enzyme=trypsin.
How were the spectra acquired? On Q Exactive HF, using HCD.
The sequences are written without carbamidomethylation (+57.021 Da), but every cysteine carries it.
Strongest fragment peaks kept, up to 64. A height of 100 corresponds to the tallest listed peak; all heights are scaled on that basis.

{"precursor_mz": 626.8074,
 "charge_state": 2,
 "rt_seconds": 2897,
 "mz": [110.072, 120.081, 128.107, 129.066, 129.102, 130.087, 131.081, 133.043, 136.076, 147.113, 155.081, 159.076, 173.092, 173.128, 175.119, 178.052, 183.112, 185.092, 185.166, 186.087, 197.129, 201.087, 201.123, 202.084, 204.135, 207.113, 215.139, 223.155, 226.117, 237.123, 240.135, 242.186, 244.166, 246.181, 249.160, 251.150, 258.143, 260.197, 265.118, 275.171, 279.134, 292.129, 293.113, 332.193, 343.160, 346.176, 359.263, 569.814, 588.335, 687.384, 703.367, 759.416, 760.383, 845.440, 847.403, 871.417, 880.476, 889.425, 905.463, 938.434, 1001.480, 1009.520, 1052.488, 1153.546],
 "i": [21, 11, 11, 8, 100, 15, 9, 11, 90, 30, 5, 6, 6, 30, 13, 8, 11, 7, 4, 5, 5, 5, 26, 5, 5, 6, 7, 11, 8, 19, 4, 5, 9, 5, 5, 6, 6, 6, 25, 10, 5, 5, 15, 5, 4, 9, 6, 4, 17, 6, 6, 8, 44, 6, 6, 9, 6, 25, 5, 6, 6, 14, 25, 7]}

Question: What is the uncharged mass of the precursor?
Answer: (m/z − 1.00728) × 2 = 1251.600 Da.

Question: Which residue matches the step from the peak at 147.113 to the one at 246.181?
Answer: That is a gap of 99.068, so it matches valine (V) (residue mass 99.068).

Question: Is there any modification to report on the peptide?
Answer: No, there is none to report.

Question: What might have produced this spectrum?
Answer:
1) VTYEGDGGDLVK (prob. 99%)

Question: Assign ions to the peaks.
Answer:
129.102: y1-H2O
130.087: y1-NH3
136.076: Imm-Y
147.113: y1
173.128: a2
183.112: b2-H2O
201.123: b2
237.123: int TY-CO
246.181: y2
265.118: int TY
293.113: int YE
343.160: int GGDL
346.176: b3-H2O
359.263: y3
588.335: y6
703.367: y7
760.383: y8
871.417: y9-H2O
889.425: y9
1052.488: y10
1153.546: y11

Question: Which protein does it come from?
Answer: Uncharacterized protein (GEV33_004655, A0A8J6LMG0), residues 173 to 184.

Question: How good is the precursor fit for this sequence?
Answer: Calculation gives m/z 626.8064, hence an error of +1.6 ppm.

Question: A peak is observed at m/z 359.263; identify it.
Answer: m/z 359.263 is assigned as y3, that is, the last 3 residues (LVK), charge 1+.